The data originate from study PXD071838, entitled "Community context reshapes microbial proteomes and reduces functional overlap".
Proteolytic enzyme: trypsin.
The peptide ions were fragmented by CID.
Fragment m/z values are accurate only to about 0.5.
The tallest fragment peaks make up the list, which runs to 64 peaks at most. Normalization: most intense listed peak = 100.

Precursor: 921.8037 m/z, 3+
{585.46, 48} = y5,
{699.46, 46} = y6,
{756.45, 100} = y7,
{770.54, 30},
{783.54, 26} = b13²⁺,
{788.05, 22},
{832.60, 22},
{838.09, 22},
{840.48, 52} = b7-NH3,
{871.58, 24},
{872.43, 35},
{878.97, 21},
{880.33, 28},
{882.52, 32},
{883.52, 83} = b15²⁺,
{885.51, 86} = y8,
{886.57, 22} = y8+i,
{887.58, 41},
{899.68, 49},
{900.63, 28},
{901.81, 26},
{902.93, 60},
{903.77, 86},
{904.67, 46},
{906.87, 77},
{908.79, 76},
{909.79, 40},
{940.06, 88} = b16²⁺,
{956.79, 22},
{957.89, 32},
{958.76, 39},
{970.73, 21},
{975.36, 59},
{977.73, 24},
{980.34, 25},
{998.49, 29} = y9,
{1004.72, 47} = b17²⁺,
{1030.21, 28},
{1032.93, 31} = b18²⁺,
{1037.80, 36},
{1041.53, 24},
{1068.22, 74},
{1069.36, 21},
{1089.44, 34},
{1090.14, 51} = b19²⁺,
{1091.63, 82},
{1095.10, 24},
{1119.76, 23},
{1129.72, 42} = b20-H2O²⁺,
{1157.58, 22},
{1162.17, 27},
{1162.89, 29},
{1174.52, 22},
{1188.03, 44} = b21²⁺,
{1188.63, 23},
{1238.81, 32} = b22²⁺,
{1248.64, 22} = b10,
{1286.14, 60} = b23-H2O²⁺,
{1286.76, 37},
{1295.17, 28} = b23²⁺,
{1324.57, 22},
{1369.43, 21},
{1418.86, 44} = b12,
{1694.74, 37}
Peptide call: ILPYQQNDFEGLFEALEGNPVTIR
Posterior probability: 0.90
Not ruled out: nothing close
PTMs: none; Chemical formula: C126H191N31O39; Calculated mass: 2762.3915 Da; Mass error: -0.8 ppm; Share of listed intensity explained: 38%; Bonds covered: 11 of 23; Source protein: Pyruvate, phosphate dikinase (SAMN02745229_00955, A0A1M5W8Z3); Protein positions: 597-620; Species: Butyrivibrio fibrisolvens